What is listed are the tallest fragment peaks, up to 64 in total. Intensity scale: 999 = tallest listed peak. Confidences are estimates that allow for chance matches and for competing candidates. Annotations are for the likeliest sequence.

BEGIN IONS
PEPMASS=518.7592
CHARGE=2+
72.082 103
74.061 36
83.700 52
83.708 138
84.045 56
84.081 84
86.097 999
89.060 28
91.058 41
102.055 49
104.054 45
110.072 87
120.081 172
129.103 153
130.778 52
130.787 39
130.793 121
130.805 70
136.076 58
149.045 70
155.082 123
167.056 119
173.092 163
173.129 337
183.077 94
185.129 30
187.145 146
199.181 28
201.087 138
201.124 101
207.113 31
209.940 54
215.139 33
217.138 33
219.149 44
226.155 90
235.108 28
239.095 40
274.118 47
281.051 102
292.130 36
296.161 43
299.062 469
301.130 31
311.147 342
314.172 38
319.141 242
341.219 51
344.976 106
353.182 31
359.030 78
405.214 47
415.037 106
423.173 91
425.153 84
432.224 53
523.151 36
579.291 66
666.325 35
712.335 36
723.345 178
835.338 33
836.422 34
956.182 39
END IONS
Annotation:
- 319.141: y2 +YH
- 432.224: y3 +I
- 579.291: y4 +F
- 666.325: y5 +S
- 723.345: y6 +G
- 836.422: y7 +L
- 201.087: b2 +EA
- 314.172: b3 +L
- 301.130: y2-H2O
- 183.077: b2-H2O
- 296.161: b3-H2O
- 353.182: b4-H2O
- 102.055: a1
- 173.092: a2
- 274.118: int(GSF-H2O)
- 292.130: int(GSF)
- 405.214: int(LGSF)
- 84.045: imm(E-H2O)
- 86.097: imm(L/I)
- 110.072: imm(H)
- 120.081: imm(F)
- 136.076: imm(Y)
Call: EALGSFIYH (99%)
Precursor mass error: +1.3 ppm | Bonds covered: 6 of 8 | From protein: Integral membrane protein 2C (ITM2C, Q9NQX7) | Residues: 212-220 | Protein's organism: Homo sapiens | Precursor neutral mass: 1035.504 Da | Order not fixed by the main ion series: E1-A2, Y8-H9

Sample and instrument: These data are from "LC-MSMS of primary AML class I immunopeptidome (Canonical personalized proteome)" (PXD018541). organism=Homo sapiens. Sample conditions: material: leukemic blasts; clinical group: acute myeloid leukemia; extract: MHC class I peptides. The peptides under study were measured in the absence of a protease digestion step. Instrument used: Q Exactive HF.